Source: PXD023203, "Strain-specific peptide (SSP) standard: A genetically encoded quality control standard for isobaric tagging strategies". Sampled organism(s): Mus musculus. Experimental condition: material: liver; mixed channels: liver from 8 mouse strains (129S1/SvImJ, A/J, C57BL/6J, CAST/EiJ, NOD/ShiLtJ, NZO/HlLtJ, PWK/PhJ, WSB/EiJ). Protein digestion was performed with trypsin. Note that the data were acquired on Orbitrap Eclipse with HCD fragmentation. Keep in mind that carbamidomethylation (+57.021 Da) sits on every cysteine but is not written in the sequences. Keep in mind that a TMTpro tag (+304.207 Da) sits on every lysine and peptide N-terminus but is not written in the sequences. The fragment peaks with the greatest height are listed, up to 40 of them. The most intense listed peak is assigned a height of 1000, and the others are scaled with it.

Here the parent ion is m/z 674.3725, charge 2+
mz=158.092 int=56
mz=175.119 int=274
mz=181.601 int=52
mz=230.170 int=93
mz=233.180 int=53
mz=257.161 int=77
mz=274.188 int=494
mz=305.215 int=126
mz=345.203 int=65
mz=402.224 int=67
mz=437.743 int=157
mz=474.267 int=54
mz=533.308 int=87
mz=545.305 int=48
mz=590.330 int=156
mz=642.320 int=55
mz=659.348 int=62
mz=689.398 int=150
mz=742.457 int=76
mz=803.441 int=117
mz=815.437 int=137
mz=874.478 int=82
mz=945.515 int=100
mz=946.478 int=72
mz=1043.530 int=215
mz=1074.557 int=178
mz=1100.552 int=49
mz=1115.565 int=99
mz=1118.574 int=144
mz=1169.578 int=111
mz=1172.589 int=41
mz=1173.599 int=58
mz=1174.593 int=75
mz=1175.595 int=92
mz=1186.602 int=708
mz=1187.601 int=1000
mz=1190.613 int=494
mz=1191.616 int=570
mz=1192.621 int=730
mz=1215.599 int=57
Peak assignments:
- 274.19: y2
- 175.12: y1
- 1074.56: b8
- 590.33: b3
- 689.40: b4
- 815.44: y8
- 305.22: intact tag
- 803.44: b5
- 945.52: b7
- 533.31: b2
- 874.48: b6
- 257.16: y2-NH3
- 946.48: y9
- 659.35: y6
- 158.09: y1-NH3
- 642.32: y6-NH3
- 474.27: y4
- 545.31: y5
Putative peptide: PMGVNAAEVR, 0.99
Mods: only the fixed ones | Mass error: +0.2 ppm | Backbone bonds with an ion: 9 of 9 | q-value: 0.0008 | Precursor neutral mass: 1346.730 Da